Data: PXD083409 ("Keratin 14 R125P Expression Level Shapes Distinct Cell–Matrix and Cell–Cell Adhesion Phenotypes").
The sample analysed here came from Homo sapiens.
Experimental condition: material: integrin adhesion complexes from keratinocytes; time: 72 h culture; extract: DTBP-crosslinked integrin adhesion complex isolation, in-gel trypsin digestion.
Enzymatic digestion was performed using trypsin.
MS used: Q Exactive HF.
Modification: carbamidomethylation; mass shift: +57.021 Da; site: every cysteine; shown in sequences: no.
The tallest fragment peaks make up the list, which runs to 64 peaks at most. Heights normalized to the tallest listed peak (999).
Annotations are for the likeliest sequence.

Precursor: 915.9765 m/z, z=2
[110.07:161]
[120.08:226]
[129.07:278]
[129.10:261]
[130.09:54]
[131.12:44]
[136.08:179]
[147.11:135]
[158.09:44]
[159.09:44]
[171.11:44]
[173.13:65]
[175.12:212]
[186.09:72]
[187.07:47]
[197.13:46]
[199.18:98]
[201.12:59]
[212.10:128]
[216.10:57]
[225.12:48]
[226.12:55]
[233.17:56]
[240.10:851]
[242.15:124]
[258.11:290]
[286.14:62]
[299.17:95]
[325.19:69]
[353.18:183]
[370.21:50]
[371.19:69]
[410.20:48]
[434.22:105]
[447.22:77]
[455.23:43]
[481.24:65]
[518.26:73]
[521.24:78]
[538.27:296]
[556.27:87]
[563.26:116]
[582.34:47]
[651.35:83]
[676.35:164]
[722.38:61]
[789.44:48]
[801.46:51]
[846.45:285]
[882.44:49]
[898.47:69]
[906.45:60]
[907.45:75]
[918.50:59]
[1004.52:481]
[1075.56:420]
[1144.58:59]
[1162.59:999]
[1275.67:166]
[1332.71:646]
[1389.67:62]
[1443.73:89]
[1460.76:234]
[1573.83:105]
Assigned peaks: 175.12 (y1), 434.22 (y3), 563.26 (y4), 676.35 (y5), 789.44 (y6), 846.45 (y7), 1004.52 (y9), 1075.56 (y10), 1162.59 (y11), 1275.67 (y12), 1332.71 (y13), 1460.76 (y14), 1573.83 (y15), 258.11 (b2), 371.19 (b3), 556.27 (b5), 158.09 (y1-NH3), 1144.58 (y11-H2O), 1443.73 (y14-NH3), 240.10 (b2-H2O), 353.18 (b3-H2O), 481.24 (b4-H2O), 538.27 (b5-H2O), 651.35 (b6-H2O), 129.07 (int(AG)), 171.11 (int(GL)), 173.13 (int(LS-CO)), 186.09 (int(QG)), 201.12 (int(LS)), 216.10 (int(SAG)), 242.15 (int(QL)), 299.17 (int(LQG)), 370.21 (int(QLQ))
Proposed peptide: [+42.0106]-SQLQGLSASAGLLEQMR
Assignment confidence: 65%
Runners-up: none
Measured neutral mass: 1829.938 Da